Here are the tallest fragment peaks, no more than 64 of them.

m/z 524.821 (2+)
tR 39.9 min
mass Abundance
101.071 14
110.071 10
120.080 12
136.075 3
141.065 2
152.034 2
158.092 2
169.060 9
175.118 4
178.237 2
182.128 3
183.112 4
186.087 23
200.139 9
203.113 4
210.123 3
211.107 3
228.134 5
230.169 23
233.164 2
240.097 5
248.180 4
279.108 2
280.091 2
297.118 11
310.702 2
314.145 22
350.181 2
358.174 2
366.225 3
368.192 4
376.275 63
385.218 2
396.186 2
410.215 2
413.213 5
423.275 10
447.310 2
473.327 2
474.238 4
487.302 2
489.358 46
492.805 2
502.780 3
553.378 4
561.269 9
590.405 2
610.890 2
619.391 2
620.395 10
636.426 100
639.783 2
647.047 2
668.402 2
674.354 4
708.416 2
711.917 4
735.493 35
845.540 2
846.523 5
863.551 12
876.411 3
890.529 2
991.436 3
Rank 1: GQQVFLK[+229.1629] [very strong]
Mods: a TMT 6/10/11-plex tag on K7
Monoisotopic mass: 1047.6280 Da
Matched intensity: 73%
Fragment annotation: 101.071: immonium Q, 120.080: immonium F, 158.092: a2, 169.060: b2-NH3, 186.087: b2, 200.139: internal QV-CO, 228.134: internal QV, 230.169: cleaved tag, 297.118: b3-NH3, 314.145: b3, 376.275: y1, 385.218: a4, 396.186: b4-NH3, 413.213: b4, 489.358: y2, 636.426: y3, 735.493: y4, 846.523: y5-NH3, 863.551: y5

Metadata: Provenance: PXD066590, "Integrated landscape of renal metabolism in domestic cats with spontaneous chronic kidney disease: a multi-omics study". The sample originates from Felis catus. Sample conditions: material: kidney cortex. The peptides come from proteins digested with trypsin. Spectra from Orbitrap Fusion Lumos.